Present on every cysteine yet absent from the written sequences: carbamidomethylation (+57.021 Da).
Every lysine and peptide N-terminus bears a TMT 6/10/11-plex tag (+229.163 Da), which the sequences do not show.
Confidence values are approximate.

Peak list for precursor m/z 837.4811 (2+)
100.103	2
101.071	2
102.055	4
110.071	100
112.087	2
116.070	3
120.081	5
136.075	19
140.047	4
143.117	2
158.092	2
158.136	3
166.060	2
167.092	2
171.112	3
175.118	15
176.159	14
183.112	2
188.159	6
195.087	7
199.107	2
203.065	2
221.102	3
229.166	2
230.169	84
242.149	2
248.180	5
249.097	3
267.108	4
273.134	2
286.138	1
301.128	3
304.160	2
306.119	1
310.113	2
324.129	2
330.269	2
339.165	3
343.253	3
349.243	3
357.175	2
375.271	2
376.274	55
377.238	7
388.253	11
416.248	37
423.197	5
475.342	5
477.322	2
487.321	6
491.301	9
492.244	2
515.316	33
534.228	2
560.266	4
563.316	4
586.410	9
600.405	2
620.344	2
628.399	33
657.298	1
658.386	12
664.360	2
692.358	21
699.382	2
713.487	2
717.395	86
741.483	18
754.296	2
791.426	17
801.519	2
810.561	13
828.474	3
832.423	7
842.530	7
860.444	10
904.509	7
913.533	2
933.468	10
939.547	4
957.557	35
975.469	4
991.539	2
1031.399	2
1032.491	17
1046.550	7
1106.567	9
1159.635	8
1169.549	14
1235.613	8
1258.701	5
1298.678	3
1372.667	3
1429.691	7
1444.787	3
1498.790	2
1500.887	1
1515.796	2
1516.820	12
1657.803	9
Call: WVLLTDPEDK
Match confidence: 99%
Lower-ranked matches: nothing close
Modifications: only the fixed ones
Elemental formula: C72[13C]8H126N14[15N]2O22
Calculated monoisotopic mass: 1672.9442 Da
Explained intensity: 50%
Observed mass: 1672.948 Da
Order not fixed by the main ion series: none
Peak annotations: immonium E = 102.055, whole tag = 230.169, y1 = 376.274, a1 = 388.253, b1 = 416.248, a2 = 487.321, y2 = 491.301, b2 = 515.316, a3 = 600.405, y3 = 620.344, b3 = 628.399, y4-H2O = 699.382, a4 = 713.487, y4 = 717.395, b4 = 741.483, parent-H2O++ = 828.474, y5 = 832.423, b5 = 842.530, y6 = 933.468, b6-H2O = 939.547, b6 = 957.557, y7 = 1046.550, y8 = 1159.635, y9 = 1258.701, b9 = 1298.678

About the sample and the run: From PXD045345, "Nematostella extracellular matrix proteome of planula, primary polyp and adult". Sample origin: Nematostella vectensis. Sample conditions: material: decellularized mesoglea (extracellular matrix). For digestion, trypsin was used. Spectrometer: Q Exactive.